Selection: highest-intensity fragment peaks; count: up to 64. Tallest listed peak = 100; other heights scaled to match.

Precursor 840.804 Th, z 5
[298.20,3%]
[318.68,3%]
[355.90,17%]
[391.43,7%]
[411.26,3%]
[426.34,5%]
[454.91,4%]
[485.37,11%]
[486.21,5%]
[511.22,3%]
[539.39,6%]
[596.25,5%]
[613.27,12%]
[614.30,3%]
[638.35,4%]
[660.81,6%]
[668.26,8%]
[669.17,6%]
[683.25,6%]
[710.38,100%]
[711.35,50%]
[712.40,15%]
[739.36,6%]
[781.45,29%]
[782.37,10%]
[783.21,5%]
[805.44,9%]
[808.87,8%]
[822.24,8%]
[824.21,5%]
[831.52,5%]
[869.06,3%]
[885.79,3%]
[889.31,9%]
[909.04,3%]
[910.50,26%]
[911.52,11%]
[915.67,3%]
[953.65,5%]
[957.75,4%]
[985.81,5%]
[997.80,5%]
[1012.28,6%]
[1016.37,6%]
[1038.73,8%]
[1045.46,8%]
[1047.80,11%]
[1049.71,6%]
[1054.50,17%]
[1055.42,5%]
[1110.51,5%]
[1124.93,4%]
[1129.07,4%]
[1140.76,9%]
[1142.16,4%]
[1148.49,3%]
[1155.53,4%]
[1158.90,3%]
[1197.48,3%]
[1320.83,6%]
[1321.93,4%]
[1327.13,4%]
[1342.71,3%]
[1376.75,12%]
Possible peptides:
- N[Deamidated]PFNKPNIETGENHN[Deamidated]GQSISNENDVKPISIEAPQFYR - 10%
- N[Deamidated]PFNKPNIETGENHNGQSISN[Deamidated]ENDVKPISIEAPQFYR - 5%
- N[Deamidated]PFNKPNIETGENHNGQSISNEN[Deamidated]DVKPISIEAPQFYR - 5%
- NPFNKPNIETGEN[Deamidated]HN[Deamidated]GQSISNENDVKPISIEAPQFYR - 5%
Localization is not certain.
Observed mass: 4198.984 Da
Identified fragments for the first candidate:
710.38 y5
711.35 y5 isotope
781.45 y6
910.50 y7
1054.50 y18^2 or b29-NH3^3
355.90 y5^2
1376.75 b25^2
613.27 y4
911.52 y7 isotope
485.37 y3
1047.80 b19^2
782.37 y6 isotope
889.31 y15^2
1140.76 b31^3
1045.46 y18-NH3^2 or y18-H2O^2
808.87 b22^3
1320.83 y11
486.21 y3 isotope
1321.93 y11 isotope
1327.13 b24^2
1342.71 b12
614.30 y4 isotope

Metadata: The sample is from Saccharomyces cerevisiae. The study asks whether the histone H3K4 methyltransferase complex SET1C/COMPASS interacts with and methylates the SWI/SNF remodeler subunit Snf2 in vivo. GFP-tagged Snf2 was affinity-purified with GFP nanobodies from wild-type and set1 deletion yeast strains (three biological replicates each, plus untagged controls), and co-purifying proteins and modifications were identified by LC-MS/MS. Recorded for this sample: material: Snf2-GFP affinity purification; extract: GFP nanobody pull-down, in-gel trypsin digest. Cleavage enzyme: trypsin. Note that the instrument was Orbitrap Fusion. Fragment tolerance: 0.5 m/z.